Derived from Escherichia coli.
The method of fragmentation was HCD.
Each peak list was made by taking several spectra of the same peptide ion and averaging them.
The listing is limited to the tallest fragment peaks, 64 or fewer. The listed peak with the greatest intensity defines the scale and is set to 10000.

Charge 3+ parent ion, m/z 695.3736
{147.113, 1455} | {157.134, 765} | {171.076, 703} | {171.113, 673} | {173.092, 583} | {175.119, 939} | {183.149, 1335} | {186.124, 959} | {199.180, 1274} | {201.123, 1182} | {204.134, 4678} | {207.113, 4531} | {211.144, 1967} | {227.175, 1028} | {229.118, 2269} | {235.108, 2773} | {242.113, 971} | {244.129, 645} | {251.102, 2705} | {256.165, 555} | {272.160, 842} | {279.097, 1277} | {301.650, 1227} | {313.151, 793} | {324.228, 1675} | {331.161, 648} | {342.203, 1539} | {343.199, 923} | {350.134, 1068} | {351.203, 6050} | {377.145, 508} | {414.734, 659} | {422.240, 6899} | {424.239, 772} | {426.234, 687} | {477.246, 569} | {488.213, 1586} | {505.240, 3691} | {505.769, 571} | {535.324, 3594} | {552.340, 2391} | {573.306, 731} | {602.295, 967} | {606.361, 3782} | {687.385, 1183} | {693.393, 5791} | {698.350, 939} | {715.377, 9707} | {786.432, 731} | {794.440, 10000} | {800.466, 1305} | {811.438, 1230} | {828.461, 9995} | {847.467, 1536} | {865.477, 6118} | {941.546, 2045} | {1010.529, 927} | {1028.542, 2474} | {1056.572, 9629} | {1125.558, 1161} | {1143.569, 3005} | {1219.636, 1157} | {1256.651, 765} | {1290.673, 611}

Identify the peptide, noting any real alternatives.
KDNFPLLLDYATSAIAFGK
Assignment confidence: high, 99%

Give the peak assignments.
y(1)	147.113
b(3)-17^2	171.076
AT internal	173.092
PL-28 internal	183.149
y(2)-18	186.124
LL-28 internal	199.180
LD-28 internal	201.123
y(2)	204.134
YA-28 internal	207.113
PL internal	211.144
LL internal	227.175
LD internal	229.118
YA internal	235.108
b(2)	244.129
DY-28 internal	251.102
AIA internal	256.165
SAI internal	272.160
DY internal	279.097
b(5)^2	301.650
PLL internal	324.228
ATSA internal	331.161
LLD internal	342.203
SAIA internal	343.199
DYA internal	350.134
y(3)	351.203
DNF internal	377.145
b(7)^2	414.734
y(4)	422.240
y(9)-18^2	424.239
a(4)	477.246
b(4)-17	488.213
b(4)	505.240
y(10)-18^2	505.769
y(5)	535.324
PLLLD internal	552.340
b(5)	602.295
y(6)	606.361
a(6)	687.385
y(7)	693.393
b(6)-17	698.350
b(6)	715.377
y(8)	794.440
a(7)	800.466
b(7)-17	811.438
b(7)	828.461
y(9)-18	847.467
y(9)	865.477
b(8)	941.546
y(10)-18	1010.529
y(10)	1028.542
b(9)	1056.572
y(11)-18	1125.558
y(11)	1143.569
b(10)	1219.636
y(12)	1256.651
b(11)	1290.673

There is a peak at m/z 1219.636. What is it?
At m/z 1219.636: b(10), corresponding to the first 10 residues (KDNFPLLLDY), charge 1+.

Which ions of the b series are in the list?
b2, b4, b5, b6, b7, b8, b9, b10 and b11.

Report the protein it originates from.
Hydroxycarboxylate dehydrogenase B (hcxB, P30178), residues 172 to 190.